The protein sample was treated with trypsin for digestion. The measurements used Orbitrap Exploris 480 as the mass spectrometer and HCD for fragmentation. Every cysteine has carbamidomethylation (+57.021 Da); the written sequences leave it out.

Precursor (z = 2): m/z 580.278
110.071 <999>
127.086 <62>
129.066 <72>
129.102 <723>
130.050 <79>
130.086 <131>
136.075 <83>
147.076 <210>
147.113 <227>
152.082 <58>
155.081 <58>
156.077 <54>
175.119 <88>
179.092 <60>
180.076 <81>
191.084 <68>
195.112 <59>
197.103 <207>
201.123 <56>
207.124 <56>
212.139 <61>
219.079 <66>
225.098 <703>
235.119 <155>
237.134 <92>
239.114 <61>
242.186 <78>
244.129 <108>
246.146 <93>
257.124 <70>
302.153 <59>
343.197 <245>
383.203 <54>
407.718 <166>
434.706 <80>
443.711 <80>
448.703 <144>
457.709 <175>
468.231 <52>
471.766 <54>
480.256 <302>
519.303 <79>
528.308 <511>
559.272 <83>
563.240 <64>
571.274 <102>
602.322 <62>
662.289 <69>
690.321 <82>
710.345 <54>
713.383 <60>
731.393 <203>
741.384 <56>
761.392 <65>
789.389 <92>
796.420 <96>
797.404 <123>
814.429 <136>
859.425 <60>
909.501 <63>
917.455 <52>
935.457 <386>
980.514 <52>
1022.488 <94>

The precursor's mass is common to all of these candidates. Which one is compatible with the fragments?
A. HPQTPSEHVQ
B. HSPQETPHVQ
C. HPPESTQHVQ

B, peptide HSPQETPHVQ. Tally of matched b and y ions: 6 for A, 10 for B and 6 for C.

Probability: 99%
Peak labels: 110.071 immonium H; 129.066 y1-H2O; 130.050 y1-NH3; 147.076 y1; 197.103 a2; 207.124 PH-CO internal; 225.098 b2; 235.119 PH internal; 237.134 HV internal; 246.146 y2; 383.203 y3; 448.703 b8-H2O++; 457.709 b8++; 468.231 y8++; 480.256 y4; 571.274 precursor-H2O++; 662.289 b6-H2O; 690.321 PQETPH internal; 710.345 y6; 935.457 y8; 1022.488 y9